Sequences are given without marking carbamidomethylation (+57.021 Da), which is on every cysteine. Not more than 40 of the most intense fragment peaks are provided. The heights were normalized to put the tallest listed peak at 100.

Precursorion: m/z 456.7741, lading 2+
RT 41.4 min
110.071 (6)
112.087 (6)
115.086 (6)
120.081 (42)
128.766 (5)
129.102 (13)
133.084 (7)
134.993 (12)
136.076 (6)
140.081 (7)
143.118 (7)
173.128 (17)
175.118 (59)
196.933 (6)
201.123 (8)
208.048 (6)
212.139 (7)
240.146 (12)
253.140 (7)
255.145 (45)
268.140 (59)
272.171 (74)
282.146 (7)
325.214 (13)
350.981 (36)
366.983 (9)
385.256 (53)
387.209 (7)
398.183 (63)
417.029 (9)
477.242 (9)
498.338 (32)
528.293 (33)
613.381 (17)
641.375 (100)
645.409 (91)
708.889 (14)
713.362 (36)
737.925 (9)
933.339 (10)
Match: [Gln->pyro-Glu]-QRFLLPR
Confidence: 99%
Also possible: none close
PTMs: cyclisation to pyroglutamate on the N-terminus
Theoretical neutral mass: 911.5341 Da
Matched intensity: 72%
Bonds covered: 5 of 6
Protein's organism: Homo sapiens
Annotated peaks:
mz,ion
112.087,immonium R-NH3
120.081,immonium F
175.118,y1
240.146,a2
255.145,y2-NH3
268.140,b2
272.171,y2
385.256,y3
387.209,a3
398.183,b3-NH3
498.338,y4
528.293,b4
613.381,a5
641.375,b5
645.409,y5

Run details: The sample originates from Homo sapiens. The protease here was trypsin. The spectra were recorded with HCD fragmentation.